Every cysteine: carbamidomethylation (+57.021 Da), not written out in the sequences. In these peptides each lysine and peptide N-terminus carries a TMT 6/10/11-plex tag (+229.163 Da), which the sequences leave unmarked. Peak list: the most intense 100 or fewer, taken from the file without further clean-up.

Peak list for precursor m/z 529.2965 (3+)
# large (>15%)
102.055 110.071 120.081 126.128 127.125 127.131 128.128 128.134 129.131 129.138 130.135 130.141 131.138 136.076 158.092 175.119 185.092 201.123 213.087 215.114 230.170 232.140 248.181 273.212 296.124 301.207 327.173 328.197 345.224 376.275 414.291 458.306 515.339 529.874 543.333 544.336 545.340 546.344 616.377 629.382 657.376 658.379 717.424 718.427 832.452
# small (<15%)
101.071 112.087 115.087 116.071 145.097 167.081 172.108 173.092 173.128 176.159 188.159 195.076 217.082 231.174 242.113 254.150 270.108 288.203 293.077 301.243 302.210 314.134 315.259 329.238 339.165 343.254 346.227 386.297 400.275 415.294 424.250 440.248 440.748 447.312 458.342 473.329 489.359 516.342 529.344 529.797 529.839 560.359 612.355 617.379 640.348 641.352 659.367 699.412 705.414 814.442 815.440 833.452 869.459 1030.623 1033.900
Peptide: ALENPDTASLLGR
Assignment confidence: very high
Modified residues: only the fixed ones; Precursor mass error: +0.2 ppm; Intensity explained: 77%; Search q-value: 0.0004; Organism: Mus musculus; Residues whose order the peaks leave open: none
Peak annotations: 102.055 = immonium E, 112.087 = immonium R-NH3, 126.128 = reporter, 127.125 = reporter, 127.131 = reporter, 128.128 = reporter, 128.134 = reporter, 129.131 = reporter, 129.138 = reporter, 130.135 = reporter, 130.141 = reporter, 131.138 = reporter, 145.097 = int TA-CO, 158.092 = y1-NH3, 173.092 = int TA, 173.128 = int SL-CO, 175.119 = y1, 185.092 = int PD-CO, 201.123 = int SL, 213.087 = int PD, 215.114 = y2-NH3, 217.082 = int DT, 230.170 = whole tag, 231.174 = whole tag+i, 232.140 = y2, 273.212 = a1, 296.124 = int PDT-H2O, 301.207 = b1, 302.210 = b1+i, 314.134 = int PDT, 328.197 = y3-NH3, 345.224 = y3, 346.227 = y3+i, 386.297 = a2, 414.291 = b2, 415.294 = b2+i, 458.306 = y4, 515.339 = a3, 516.342 = a3+i, 543.333 = b3, 544.336 = b3+i, 545.340 = y5, 546.344 = y5+i, 616.377 = y6, 617.379 = y6+i, 629.382 = a4, 640.348 = b4-NH3, 641.352 = b4-NH3+i, 657.376 = b4, 658.379 = b4+i, 699.412 = y7-H2O, 717.424 = y7, 718.427 = y7+i, 814.442 = y8-H2O, 815.440 = y8-H2O+i, 832.452 = y8, 833.452 = y8+i, 869.459 = b6

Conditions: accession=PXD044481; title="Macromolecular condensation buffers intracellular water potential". Sample from Mus musculus. The sample: material: primary lung fibroblasts; tmt channels: control, hypoosmotic, hyperosmotic, low temperature, high temperature (duplicates) mixed in one run. Proteolysis: trypsin. Instrument: Q Exactive, HCD.